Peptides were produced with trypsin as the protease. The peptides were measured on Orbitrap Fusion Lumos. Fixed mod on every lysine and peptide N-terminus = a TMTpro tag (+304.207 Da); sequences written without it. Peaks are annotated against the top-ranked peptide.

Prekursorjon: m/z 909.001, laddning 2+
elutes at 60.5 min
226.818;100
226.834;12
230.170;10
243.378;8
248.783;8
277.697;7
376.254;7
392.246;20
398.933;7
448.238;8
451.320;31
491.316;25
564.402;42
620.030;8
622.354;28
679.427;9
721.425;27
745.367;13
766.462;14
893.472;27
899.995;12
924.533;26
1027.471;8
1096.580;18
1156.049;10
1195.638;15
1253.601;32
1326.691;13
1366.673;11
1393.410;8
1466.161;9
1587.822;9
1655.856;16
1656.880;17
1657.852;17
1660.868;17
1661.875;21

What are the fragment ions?
451.320 -> y1, 564.402 -> y2, 679.427 -> y3, 766.462 -> y4, 924.533 -> y6, 1096.580 -> y8, 1195.638 -> y9, 1326.691 -> y10, 392.246 -> b1, 491.316 -> b2, 622.354 -> b3, 721.425 -> b4, 893.472 -> b6, 1253.601 -> b10, 1366.673 -> b11, 899.995 -> p-H2O++

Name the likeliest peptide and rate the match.
SVMVGDSASDLK
Reliability: 99%
Also possible: none

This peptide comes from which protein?
D,D-heptose 1,7-bisphosphate phosphatase (hisB, Q6MJ42), residues 268 to 279.